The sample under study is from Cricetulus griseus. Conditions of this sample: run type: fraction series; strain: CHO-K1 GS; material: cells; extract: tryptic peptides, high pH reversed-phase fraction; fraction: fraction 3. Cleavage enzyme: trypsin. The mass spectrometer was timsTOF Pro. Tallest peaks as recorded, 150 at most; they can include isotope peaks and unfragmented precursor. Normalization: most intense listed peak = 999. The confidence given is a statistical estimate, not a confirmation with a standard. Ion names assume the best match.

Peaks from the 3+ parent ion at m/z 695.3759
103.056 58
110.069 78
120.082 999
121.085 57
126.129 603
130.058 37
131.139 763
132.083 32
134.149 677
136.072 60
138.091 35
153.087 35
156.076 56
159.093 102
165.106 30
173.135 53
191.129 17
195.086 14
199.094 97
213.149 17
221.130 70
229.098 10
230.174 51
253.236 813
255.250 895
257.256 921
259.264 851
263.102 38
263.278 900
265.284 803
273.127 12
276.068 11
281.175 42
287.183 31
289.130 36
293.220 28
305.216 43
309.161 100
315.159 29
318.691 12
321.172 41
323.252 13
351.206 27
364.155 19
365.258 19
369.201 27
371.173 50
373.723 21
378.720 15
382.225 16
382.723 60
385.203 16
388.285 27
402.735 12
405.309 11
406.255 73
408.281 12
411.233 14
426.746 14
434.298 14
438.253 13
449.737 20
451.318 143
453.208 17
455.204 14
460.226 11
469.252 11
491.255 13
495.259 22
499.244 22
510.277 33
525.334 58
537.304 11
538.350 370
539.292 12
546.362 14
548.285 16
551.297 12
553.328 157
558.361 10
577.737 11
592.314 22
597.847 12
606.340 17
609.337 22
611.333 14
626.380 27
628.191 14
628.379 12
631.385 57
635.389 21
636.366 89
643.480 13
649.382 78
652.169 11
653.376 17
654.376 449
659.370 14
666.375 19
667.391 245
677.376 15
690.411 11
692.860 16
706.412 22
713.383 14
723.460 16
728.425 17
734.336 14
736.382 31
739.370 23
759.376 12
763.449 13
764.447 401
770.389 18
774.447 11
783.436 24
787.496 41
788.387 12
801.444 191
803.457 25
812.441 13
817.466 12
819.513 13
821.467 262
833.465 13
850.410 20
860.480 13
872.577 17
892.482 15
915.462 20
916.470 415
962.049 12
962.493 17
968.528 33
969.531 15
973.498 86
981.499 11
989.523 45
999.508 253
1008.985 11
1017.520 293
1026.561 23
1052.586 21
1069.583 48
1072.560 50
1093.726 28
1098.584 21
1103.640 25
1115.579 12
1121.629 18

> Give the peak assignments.
451.318  y1
538.350  y2
667.391  y3
764.447  y4
382.723  y4++
821.467  y5
411.233  y5++
968.528  y6
553.328  b2
654.376  b3
801.444  b4
916.470  b5
1017.520  b6
649.382  y3-H2O
373.723  y4-H2O++
803.457  y5-H2O
636.366  b3-H2O
783.436  b4-H2O
999.508  b6-H2O
1098.584  b7-H2O
525.334  a2
626.380  a3
989.523  a6
120.082  Imm-F
126.129  reporter
131.139  reporter
134.149  reporter
121.085  Imm-F M+1
969.531  y6 M+1

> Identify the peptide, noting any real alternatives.
[+304.2071]-TFTFDTVFGPESK[+304.2071] 99%